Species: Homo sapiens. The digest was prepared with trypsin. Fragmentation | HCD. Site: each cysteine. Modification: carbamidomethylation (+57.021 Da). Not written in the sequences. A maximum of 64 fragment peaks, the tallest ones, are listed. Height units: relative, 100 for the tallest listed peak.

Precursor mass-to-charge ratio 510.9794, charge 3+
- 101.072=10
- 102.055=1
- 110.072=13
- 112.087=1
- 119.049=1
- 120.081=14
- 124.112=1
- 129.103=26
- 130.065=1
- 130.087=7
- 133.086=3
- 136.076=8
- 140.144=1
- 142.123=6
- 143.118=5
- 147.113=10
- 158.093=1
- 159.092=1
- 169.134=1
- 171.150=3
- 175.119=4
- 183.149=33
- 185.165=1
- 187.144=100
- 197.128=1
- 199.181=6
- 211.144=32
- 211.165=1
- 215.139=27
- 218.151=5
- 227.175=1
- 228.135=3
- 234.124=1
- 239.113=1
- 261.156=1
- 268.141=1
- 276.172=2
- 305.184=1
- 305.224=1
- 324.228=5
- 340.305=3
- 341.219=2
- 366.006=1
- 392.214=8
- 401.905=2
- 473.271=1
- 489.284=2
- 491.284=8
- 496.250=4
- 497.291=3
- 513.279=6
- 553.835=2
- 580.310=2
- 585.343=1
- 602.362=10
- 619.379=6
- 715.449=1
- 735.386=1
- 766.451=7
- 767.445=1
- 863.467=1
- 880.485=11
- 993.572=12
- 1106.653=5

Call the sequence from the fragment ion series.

With m/z 510.9794 and charge 3+, the precursor has a neutral mass of 1529.916 Da.

y ladder, starting at 19.018 for water plus a proton, read from the C-terminus:
y1 147.113: +128.095 = K
y2 218.151: +71.038 = A
y3 305.184: +87.033 = S
y4 392.214: +87.030 = S
y5 491.284: +99.070 = V
y6 619.379: +128.095 = K
y7 766.451: +147.072 = F
y8 880.485: +114.034 = N
y9 993.572: +113.087 = L/I
y10 1106.653: +113.081 = L/I
The whole peptide (MH+) lies 424.27 above the last y ion, matching a gap of unknown composition

Sequence with mass gaps: [gap 424.27]LLNFKVSSAK. I and L are not distinguished.

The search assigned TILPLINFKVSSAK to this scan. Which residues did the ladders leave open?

424.27 Da is TILP, whose residues add up to 424.269.
Calculated mass 1529.918 Da; observed 1529.916 Da.

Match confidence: 0.99
Assigned peaks:
y1	147.113
y2	218.151
y3	305.184
y4	392.214
y5	491.284
y6	619.379
y7	766.451
y8	880.485
y9	993.572
y9++	497.291
y10	1106.653
y10++	553.835
y11++	602.362
y13++	715.449
b2	215.139
y1-H2O	129.103
y1-NH3	130.087
y5-H2O	473.271
y8-NH3	863.467
b2-H2O	197.128
a2	187.144
LP-CO internal	183.149
IL-CO internal	199.181
LP internal	211.144
IL internal	227.175
IN internal	228.135
FK internal	276.172
ILP internal	324.228
LIN internal	341.219
NFKV internal	489.284
PLINF internal	585.343
imm F	120.081